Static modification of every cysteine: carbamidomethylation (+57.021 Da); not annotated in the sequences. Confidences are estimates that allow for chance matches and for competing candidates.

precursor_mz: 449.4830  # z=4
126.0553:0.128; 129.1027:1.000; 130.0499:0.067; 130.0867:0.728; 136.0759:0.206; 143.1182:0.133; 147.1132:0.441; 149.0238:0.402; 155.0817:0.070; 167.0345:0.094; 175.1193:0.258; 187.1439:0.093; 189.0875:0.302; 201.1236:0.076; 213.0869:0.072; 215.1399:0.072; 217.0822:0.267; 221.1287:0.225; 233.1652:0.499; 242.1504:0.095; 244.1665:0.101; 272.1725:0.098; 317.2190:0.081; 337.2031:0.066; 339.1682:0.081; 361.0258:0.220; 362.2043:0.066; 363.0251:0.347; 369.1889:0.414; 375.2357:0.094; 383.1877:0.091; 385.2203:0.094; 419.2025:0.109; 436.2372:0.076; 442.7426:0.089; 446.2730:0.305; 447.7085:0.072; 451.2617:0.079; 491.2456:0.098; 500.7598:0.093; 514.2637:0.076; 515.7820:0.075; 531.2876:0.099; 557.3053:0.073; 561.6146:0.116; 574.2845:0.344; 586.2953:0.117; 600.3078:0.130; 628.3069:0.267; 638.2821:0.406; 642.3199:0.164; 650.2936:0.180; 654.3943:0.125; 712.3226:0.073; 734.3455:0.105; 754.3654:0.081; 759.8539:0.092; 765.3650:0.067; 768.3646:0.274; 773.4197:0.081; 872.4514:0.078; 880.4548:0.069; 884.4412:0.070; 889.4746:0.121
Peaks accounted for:
y1-H2O: 129.10
y1-NH3: 130.09
y1: 147.11
a2: 201.12
y3: 317.22
y6++: 337.20
b6++: 383.19
b3: 385.22
y8-NH3++: 442.74
b7++: 447.71
y8++: 451.26
b4: 514.26
y9++: 515.78
a5: 600.31
b5: 628.31
b13-NH3++: 759.85
b6: 765.37
b13++: 768.36
Best candidate: IDRENHELDRAEGLK
P(correct): 0.99
Alternatives: -
Modifications: none
Theoretical neutral mass: 1793.9020 Da
Precursor mass error: +0.5 ppm
Explained intensity: 34%
Bonds covered: 9 of 14
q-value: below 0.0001
Order not shown by the fragments: I1-R3, L8-D9, R10-E12

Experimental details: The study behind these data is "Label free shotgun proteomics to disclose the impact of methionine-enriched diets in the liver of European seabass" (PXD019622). The sample was obtained from Dicentrarchus labrax. Recorded for this sample: material: liver; time: 85 days of feeding. The sample was digested using trypsin. Spectrometer: Q Exactive.